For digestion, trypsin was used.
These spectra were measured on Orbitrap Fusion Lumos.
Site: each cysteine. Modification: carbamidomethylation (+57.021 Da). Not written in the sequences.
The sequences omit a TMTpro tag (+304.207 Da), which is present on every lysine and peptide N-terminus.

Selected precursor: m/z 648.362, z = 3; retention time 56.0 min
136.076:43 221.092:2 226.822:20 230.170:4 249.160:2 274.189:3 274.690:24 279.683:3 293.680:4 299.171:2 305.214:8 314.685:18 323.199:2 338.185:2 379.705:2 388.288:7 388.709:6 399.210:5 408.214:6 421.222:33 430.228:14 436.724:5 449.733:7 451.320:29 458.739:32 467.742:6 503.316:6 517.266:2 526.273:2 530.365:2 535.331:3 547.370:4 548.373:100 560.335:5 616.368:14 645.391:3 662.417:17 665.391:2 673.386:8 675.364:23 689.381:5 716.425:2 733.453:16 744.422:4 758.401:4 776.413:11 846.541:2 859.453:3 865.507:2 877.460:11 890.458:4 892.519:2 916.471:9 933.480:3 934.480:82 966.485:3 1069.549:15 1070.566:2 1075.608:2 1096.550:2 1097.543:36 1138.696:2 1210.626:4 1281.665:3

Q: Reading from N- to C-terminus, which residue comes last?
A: The residue is lysine (K).

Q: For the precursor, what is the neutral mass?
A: 1942.064 Da. Working: subtract the proton mass 1.00728 from the m/z, then multiply by 3.

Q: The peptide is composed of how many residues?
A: The peptide has 13 residues.

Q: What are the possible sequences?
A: PTGDTTGYLANPK
P(correct): 99%

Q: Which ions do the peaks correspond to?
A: 548.373: y2; 934.480: b7; 136.076: imm Y; 1097.543: b8; 451.320: y1; 274.690: y2²⁺; 675.364: b4; 662.417: y3; 733.453: y4; 1069.549: a8; 776.413: b5; 877.460: b6; 916.471: b7-H2O; 305.214: intact tag; 503.316: b2; 560.335: b3; 758.401: b5-H2O; 1210.626: b9; 645.391: y3-NH3; 1281.665: b10; 859.453: b6-H2O; 530.365: y2-H2O; 846.541: y5; 323.199: y3-NH3²⁺; 221.092: GY internal; 716.425: y4-NH3; 299.171: LAN internal

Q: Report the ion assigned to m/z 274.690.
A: The peak at m/z 274.690 belongs to y2²⁺, i.e. the last 2 residues (PK), charge 2+.

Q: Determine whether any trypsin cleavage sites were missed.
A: Count: 0.